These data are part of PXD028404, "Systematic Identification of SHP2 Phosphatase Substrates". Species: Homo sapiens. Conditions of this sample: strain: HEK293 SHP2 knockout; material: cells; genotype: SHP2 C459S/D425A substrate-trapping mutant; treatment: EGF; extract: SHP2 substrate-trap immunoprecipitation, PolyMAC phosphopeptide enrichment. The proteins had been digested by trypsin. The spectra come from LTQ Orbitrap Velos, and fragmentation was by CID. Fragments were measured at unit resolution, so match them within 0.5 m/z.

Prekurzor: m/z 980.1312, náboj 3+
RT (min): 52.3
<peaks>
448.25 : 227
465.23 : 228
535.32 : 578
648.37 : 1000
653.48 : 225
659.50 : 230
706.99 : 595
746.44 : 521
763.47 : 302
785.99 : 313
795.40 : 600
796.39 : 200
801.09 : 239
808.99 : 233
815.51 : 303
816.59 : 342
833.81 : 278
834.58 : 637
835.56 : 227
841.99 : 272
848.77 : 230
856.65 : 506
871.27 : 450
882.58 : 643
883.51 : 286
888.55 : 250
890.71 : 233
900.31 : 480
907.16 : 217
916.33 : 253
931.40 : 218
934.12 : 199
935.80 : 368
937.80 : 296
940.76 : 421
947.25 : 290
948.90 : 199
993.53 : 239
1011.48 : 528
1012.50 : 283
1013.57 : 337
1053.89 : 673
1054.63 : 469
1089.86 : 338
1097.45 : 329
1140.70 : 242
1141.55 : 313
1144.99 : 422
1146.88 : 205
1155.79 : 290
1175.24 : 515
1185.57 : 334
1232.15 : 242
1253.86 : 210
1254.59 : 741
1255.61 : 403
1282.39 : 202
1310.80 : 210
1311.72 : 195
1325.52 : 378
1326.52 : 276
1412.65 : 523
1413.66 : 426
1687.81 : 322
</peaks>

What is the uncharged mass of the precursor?
It is 2937.372 Da, since (m/z − 1.00728) × 3 gives that value.

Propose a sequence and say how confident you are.
VLS[+79.9663]PLRSPPLIGSESAY[+79.9663]ESFLSADDK
Estimated confidence: 0.85
Runners-up: VLSPLRS[+79.9663]PPLIGSESAY[+79.9663]ESFLSADDK - 0.15

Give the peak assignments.
448.25 -> y4; 535.32 -> y5 +S; 648.37 -> y6 +L; 795.40 -> y7 +F; 882.58 -> y8 +S; 1011.48 -> y9 +E; 1254.59 -> y10 +Y[+79.9663]; 1325.52 -> y11 +A; 1412.65 -> y12 +S; 706.99 -> y12(2+); 900.31 -> y16(2+); 1053.89 -> y19(2+) +PPL; 1175.24 -> y21(2+) +RS; 746.44 -> b6; 1140.70 -> b10; 1253.86 -> b11 +I; 1310.80 -> b12 +G; 993.53 -> y9-18; 465.23 -> b9-98(2+); 1155.79 -> b11-98; 1097.45 -> y20(2+) or b20-98(2+); 796.39 -> y7+i; 883.51 -> y8+i; 1012.50 -> y9+i; 1255.61 -> y10+i; 1311.72 -> b12+i; 1326.52 -> y11+i; 1413.66 -> y12+i

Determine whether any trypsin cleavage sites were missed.
The missed-cleavage count is 1, with no cut after R6.